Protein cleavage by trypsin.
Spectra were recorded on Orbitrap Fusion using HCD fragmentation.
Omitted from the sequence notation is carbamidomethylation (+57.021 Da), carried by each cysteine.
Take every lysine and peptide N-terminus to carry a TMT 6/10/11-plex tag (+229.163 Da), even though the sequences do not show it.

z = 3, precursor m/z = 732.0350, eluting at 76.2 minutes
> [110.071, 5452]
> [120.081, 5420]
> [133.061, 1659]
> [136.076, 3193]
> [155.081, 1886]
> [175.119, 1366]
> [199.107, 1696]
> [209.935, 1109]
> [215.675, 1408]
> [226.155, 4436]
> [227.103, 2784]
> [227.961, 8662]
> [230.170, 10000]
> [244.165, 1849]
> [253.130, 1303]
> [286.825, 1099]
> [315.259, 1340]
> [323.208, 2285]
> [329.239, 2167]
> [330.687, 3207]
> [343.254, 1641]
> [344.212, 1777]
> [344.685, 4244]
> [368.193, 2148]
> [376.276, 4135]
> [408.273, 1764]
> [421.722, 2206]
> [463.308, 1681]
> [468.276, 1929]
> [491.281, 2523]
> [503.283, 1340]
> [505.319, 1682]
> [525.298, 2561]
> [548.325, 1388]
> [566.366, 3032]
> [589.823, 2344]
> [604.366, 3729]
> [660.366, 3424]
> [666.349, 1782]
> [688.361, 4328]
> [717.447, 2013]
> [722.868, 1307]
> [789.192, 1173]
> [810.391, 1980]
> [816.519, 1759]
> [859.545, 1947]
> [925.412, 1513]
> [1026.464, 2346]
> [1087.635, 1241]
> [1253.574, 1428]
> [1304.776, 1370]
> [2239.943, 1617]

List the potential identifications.
1. THGYPGVNITDFTNSWR - almost certain

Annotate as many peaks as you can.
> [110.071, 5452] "imm. H"
> [120.081, 5420] "imm. F"
> [133.061, 1659] "unassigned"
> [136.076, 3193] "imm. Y"
> [155.081, 1886] "unassigned"
> [175.119, 1366] "y1"
> [199.107, 1696] "unassigned"
> [209.935, 1109] "unassigned"
> [215.675, 1408] "unassigned"
> [226.155, 4436] "unassigned"
> [227.103, 2784] "unassigned"
> [227.961, 8662] "unassigned"
> [230.170, 10000] "tag ion"
> [244.165, 1849] "unassigned"
> [253.130, 1303] "unassigned"
> [286.825, 1099] "unassigned"
> [315.259, 1340] "unassigned"
> [323.208, 2285] "unassigned"
> [329.239, 2167] "unassigned"
> [330.687, 3207] "unassigned"
> [343.254, 1641] "unassigned"
> [344.212, 1777] "unassigned"
> [344.685, 4244] "b4++"
> [368.193, 2148] "int(PGVN)"
> [376.276, 4135] "unassigned"
> [408.273, 1764] "unassigned"
> [421.722, 2206] "b6++"
> [463.308, 1681] "unassigned"
> [468.276, 1929] "b2"
> [491.281, 2523] "unassigned"
> [503.283, 1340] "unassigned"
> [505.319, 1682] "unassigned"
> [525.298, 2561] "b3"
> [548.325, 1388] "unassigned"
> [566.366, 3032] "unassigned"
> [589.823, 2344] "unassigned"
> [604.366, 3729] "unassigned"
> [660.366, 3424] "a4"
> [666.349, 1782] "unassigned"
> [688.361, 4328] "b4"
> [717.447, 2013] "unassigned"
> [722.868, 1307] "unassigned"
> [789.192, 1173] "unassigned"
> [810.391, 1980] "y6"
> [816.519, 1759] "unassigned"
> [859.545, 1947] "unassigned"
> [925.412, 1513] "y7"
> [1026.464, 2346] "y8"
> [1087.635, 1241] "unassigned"
> [1253.574, 1428] "unassigned"
> [1304.776, 1370] "unassigned"
> [2239.943, 1617] "unassigned"

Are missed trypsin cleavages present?
Zero missed sites.

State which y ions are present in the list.
y1, y6, y7 and y8.

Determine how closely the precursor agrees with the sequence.
The mass error is +1.2 ppm, as the calculated m/z is 732.0341.